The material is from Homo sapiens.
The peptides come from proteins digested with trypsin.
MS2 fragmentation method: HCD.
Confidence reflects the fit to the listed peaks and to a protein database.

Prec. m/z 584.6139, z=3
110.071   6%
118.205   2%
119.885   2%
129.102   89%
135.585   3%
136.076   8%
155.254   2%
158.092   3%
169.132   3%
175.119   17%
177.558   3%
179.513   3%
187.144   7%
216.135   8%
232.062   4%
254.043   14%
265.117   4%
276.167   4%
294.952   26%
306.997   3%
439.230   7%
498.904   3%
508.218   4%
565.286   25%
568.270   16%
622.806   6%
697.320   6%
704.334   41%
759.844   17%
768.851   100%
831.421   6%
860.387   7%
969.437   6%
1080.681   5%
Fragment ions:
175.12,y1 +R
276.17,y2 +T
439.23,y3 +Y
568.27,y4 +E
697.32,y5 +E
860.39,y6 +Y
565.29,y8^2+ +RL
622.81,y9^2+ +D
704.33,y10^2+ +Y
768.85,y11^2+ +E
216.14,b2 +SK
158.09,y1-NH3
759.84,y11-H2O^2+
265.12,int. YT
136.08,immonium Y
Proposed peptide: SKEYDRLYEEYTR
Confidence in the match: 0.99
Molecular formula: C77H114N20O27
Mass error: +2.1 ppm
Intensity explained: 58%
Bond coverage: 10 of 12
From protein: Phosphatidylinositol 3-kinase regulatory subunit gamma (PIK3R3, Q92569)
Neutral mass: 1750.820 Da
Stretches of unproven order: S1-K2, R6-L7